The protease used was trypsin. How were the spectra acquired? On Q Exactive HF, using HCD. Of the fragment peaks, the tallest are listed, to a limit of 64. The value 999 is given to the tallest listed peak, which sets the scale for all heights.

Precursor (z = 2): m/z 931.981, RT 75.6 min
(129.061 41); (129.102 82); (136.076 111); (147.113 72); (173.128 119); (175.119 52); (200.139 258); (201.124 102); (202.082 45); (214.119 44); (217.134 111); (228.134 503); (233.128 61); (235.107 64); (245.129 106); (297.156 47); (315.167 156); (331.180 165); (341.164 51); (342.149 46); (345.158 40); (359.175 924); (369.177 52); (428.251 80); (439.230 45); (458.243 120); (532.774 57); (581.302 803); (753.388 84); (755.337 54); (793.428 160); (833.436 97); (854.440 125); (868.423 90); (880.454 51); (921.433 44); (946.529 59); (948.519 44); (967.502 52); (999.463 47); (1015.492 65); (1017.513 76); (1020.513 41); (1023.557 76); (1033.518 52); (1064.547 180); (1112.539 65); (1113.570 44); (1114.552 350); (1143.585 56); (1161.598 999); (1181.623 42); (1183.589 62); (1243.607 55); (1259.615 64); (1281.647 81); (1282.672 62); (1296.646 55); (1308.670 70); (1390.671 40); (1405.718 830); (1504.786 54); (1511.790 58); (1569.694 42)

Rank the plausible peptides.
NLMVPFPPSSPSMALFK (0.99)

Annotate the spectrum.
147.113  y1 +K
793.428  y7
880.454  y8 +S
1064.547  y10 +PS
532.774  y10++
1161.598  y11 +P
581.302  y11++
1308.670  y12 +F
1405.718  y13 +P
1504.786  y14 +V
228.134  b2 +NL
359.175  b3 +M
458.243  b4 +V
129.102  y1-H2O
1143.585  y11-H2O
341.164  b3-H2O
342.149  b3-NH3
200.139  a2
331.180  a3
217.134  internal PF-CO
245.129  internal PF
369.177  internal PPSS

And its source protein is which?
BrxA/BrxB family bacilliredoxin (V1I91_19620, A0ABU7IZ80, Maribacter cobaltidurans), residues 87 to 103 (not unique: other genes encoding it, 1).

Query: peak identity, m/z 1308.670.
m/z 1308.670 is due to y12, that is, the last 12 residues (FPPSSPSMALFK), charge 1+.

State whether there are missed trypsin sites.
No site was missed.